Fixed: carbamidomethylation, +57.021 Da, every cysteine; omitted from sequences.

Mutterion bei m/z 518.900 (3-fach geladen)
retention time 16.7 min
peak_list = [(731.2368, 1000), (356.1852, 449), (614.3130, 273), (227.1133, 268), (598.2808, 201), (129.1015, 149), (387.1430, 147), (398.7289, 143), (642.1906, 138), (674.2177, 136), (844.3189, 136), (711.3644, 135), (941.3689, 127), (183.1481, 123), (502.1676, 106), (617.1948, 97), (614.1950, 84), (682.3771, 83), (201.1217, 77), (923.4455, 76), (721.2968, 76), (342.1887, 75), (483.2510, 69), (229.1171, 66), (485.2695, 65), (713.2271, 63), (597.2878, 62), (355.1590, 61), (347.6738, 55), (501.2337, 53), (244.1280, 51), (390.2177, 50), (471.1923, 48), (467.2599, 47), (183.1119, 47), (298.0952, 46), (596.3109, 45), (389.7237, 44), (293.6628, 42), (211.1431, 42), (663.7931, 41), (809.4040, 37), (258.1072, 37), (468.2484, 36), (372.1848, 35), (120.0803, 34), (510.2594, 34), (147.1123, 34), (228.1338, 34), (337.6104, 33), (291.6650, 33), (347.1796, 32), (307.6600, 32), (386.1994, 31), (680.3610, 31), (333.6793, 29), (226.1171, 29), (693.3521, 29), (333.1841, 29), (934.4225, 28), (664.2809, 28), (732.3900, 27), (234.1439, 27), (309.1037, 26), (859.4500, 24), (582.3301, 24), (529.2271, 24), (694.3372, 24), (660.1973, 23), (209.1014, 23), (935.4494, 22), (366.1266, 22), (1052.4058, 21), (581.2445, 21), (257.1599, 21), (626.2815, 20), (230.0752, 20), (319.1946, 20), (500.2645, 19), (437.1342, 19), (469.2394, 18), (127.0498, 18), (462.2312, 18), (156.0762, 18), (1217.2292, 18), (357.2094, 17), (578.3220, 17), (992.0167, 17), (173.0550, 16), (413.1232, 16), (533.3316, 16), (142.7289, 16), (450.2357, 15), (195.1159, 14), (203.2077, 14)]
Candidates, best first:
1. LDKQEPLGGDDCHA (prob. 99%)
PTMs: only the fixed ones; Chemical formula: C63H99N19O25S; Explained intensity: 69%; Backbone bonds with an ion: 12 of 13; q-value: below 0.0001; Taxon: Caenorhabditis elegans; Observed mass: 1553.678 Da; Residues the ladder does not order: H13-A14
Interpreted peaks:
y2: 227.1133
y3: 387.1430
y4: 502.1676
y5: 617.1948
y5^2: 309.1037
y6: 674.2177
y6^2: 337.6104
y7: 731.2368
y7^2: 366.1266
y8: 844.3189
y9: 941.3689
y9^2: 471.1923
y12^2: 663.7931
y13^2: 721.2968
b2: 229.1171
b3: 357.2094
b4: 485.2695
b5: 614.3130
b5^2: 307.6600
b6: 711.3644
b6^2: 356.1852
y2-18: 209.1014
y7-18: 713.2271
y10-18: 1052.4058
b4-18: 467.2599
b4-17: 468.2484
b5-18: 596.3109
b5-17: 597.2878
b6-18: 693.3521
b6-17: 694.3372
b6-18^2: 347.1796
b6-17^2: 347.6738
a2: 201.1217
GD internal: 173.0550
PL-28 internal: 183.1481
PL internal: 211.1431
LGG internal: 228.1338
GGD internal: 230.0752
DK internal: 244.1280
KQ internal: 257.1599
QE internal: 258.1072
CH internal: 298.0952
QEP internal: 355.1590
DKQ internal: 372.1848
KQE internal: 386.1994
DCH internal: 413.1232
KQEP internal: 483.2510

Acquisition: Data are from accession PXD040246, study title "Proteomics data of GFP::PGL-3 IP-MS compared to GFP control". Derived from Caenorhabditis elegans. Experimental condition: material: embryos; treatment: heat stress (26 °C); extract: GFP-Trap immunoprecipitation. Protease used: trypsin. Fragmentation by HCD; spectra measured on Orbitrap Exploris 480.